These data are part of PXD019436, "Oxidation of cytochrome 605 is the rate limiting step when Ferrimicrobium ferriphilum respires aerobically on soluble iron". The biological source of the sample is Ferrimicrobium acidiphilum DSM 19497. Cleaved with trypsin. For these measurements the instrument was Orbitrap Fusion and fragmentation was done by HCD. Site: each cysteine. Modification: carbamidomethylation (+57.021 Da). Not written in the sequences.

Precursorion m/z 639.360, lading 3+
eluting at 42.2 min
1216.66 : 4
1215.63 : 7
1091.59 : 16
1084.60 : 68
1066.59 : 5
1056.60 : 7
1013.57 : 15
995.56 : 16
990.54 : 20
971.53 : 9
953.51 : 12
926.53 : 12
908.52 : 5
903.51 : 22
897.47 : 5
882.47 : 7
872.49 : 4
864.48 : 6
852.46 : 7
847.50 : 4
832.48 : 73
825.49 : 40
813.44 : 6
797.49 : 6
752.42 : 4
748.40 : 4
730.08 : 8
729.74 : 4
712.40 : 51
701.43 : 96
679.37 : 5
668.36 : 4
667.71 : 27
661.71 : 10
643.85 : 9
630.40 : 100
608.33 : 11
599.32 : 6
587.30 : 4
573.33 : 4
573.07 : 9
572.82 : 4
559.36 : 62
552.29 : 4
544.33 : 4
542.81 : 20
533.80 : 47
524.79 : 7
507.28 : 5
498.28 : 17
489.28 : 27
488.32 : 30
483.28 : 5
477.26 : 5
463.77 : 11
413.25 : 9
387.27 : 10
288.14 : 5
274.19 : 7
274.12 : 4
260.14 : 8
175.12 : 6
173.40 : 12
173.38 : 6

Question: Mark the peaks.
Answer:
m/z 175.12: y(1)
m/z 274.19: y(2)
m/z 387.27: y(3)
m/z 488.32: y(4)
m/z 559.36: y(5)
m/z 630.40: y(6)
m/z 701.43: y(7)
m/z 832.48: y(8)
m/z 903.51: y(9)
m/z 990.54: y(10)
m/z 1091.59: y(11)
m/z 599.32: b(5)
m/z 712.40: b(6)
m/z 825.49: b(7)
m/z 413.25: b(7)^2
m/z 926.53: b(8)
m/z 463.77: b(8)^2
m/z 1013.57: b(9)
m/z 507.28: b(9)^2
m/z 1084.60: b(10)
m/z 542.81: b(10)^2
m/z 1215.63: b(11)
m/z 608.33: b(11)^2
m/z 643.85: b(12)^2
m/z 679.37: b(13)^2
m/z 908.52: b(8)-H2O
m/z 995.56: b(9)-H2O
m/z 498.28: b(9)-H2O^2
m/z 1066.59: b(10)-H2O
m/z 533.80: b(10)-H2O^2
m/z 813.44: b(16)-NH3^2
m/z 797.49: a(7)
m/z 1056.60: a(10)
m/z 274.12: internal AMA

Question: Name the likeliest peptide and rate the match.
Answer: AIREEIITSAMAAATLVR
Est. probability: 99%

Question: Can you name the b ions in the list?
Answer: b5, b6, b7, b8, b9, b10, b11, b12 and b13.

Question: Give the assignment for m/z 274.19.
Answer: The ion y(2) gives the peak at m/z 274.19; it corresponds to the last 2 residues (VR), charge 1+.

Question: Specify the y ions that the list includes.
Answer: y1, y2, y3, y4, y5, y6, y7, y8, y9, y10 and y11.

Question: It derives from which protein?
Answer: Putative hydrolase YutF (yutF, A0A0D8FXI2), residues 60 to 77.